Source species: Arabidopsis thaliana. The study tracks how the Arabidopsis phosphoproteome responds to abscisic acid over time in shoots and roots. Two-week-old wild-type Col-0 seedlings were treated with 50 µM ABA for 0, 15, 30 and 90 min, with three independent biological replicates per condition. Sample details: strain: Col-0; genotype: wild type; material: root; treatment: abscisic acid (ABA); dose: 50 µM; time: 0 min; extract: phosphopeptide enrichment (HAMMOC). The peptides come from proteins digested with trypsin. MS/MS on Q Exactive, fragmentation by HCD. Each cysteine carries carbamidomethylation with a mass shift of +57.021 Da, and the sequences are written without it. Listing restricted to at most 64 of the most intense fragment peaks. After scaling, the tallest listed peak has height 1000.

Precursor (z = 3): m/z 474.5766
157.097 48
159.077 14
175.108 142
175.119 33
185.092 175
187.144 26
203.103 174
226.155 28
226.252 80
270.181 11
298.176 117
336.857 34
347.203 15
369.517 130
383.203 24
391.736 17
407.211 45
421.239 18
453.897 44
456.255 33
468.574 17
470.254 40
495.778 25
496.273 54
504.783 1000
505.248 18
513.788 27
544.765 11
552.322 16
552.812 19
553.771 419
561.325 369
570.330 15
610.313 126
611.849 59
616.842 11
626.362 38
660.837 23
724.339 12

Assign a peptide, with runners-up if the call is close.
TTLPERPLS[+79.9663]ATR, probability 0.95

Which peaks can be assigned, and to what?
175.119 (y1) | 347.203 (y3) | 724.339 (y6) | 505.248 (y8^2) | 553.771 (y9^2) | 369.517 (y9^3) | 610.313 (y10^2) | 407.211 (y10^3) | 660.837 (y11^2) | 203.103 (b2) | 626.362 (y6-H3PO4) | 391.736 (y7-H3PO4^2) | 456.255 (y8-H3PO4^2) | 504.783 (y9-H3PO4^2) | 544.765 (y9-H2O^2) | 561.325 (y10-H3PO4^2) | 611.849 (y11-H3PO4^2) | 185.092 (b2-H2O) | 298.176 (b3-H2O) | 175.108 (a2) | 468.574 (precursor-H2O^3) | 383.203 (PER internal)